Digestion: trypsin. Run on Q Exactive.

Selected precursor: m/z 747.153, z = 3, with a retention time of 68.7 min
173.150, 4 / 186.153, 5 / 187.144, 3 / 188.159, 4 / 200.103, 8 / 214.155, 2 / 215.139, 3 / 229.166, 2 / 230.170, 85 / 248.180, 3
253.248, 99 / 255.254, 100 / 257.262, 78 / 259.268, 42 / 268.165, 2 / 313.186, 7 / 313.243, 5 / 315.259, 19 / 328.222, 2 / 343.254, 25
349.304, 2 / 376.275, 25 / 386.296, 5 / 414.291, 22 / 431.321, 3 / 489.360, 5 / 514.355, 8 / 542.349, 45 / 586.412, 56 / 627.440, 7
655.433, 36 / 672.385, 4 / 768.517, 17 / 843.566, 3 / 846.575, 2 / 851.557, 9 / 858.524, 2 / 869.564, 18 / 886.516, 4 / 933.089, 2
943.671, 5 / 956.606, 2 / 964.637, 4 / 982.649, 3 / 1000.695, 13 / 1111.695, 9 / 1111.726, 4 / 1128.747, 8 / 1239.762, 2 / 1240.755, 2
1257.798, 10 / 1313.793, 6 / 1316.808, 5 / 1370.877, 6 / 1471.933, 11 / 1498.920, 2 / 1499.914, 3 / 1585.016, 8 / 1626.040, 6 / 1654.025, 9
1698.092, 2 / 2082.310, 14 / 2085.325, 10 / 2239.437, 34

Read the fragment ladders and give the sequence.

The precursor has m/z 747.153 and charge 3+, which gives a neutral mass of 2238.437 Da.

Stepping through the y ions from the C-terminus, beginning from water plus a proton (19.018):
y1 376.275: +357.257 = K(+229.16)
y2 489.360: +113.085 = L/I
y3 586.412: +97.052 = P
y4 943.671: +357.259 = K(+229.16)
y5 1000.695: +57.024 = G
y6 1128.747: +128.052 = Q
y7 1257.798: +129.051 = E
y8 1370.877: +113.079 = L/I
y9 1471.933: +101.056 = T
y10 1585.016: +113.083 = L/I
y11 1698.092: +113.076 = L/I
Remaining mass between the last y ion and MH+: 541.35 = a gap consistent with R + R, after taking off the terminal +229.16

b ladder as read from the N-terminus, with a proton (1.007) as the base:
b1 343.254: +342.247 = L/I with the terminal +229.16
b2 414.291: +71.037 = A
b3 542.349: +128.058 = Q
b4 655.433: +113.084 = L/I
b5 768.517: +113.084 = L/I
b6 869.564: +101.047 = T
b7 982.649: +113.085 = L/I
b8 1111.695: +129.046 = E
b(n) 1654.025: +542.330 = an open gap
Going from the last b ion to the whole peptide (MH+ minus water): 567.41 = an open gap

Record: peptide (tmt)-LAQLITLEQGK(tmt)PLK(tmt), matched; mass 2238.428 Da, calculated. The steps do not tell L from I, so the letters chosen there are not shown by the ladders.

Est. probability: 99%
Annotation: 230.170 is tag ion; 586.412 is y3; 542.349 is b3; 655.433 is b4; 2239.437 is precursor; 343.254 is b1; 376.275 is y1; 414.291 is b2; 315.259 is a1; 869.564 is b6; 768.517 is b5; 1000.695 is y5; 1471.933 is y9; 1257.798 is y7; 851.557 is b6-H2O; 1111.695 is b8; 1654.025 is b11; 514.355 is a3; 1128.747 is y6; 200.103 is internal-AQ; 1585.016 is y10; 313.186 is internal-AQL; 627.440 is a4; 1626.040 is a11; 1370.877 is y8; 489.360 is y2; 943.671 is y4; 386.296 is a2; 1111.726 is y6-NH3; 964.637 is b7-H2O; 672.385 is internal-EQGK(tmt); 982.649 is b7; 187.144 is internal-IT-CO; 215.139 is internal-IT; 1698.092 is y11; 1240.755 is y7-NH3; 328.222 is internal-LIT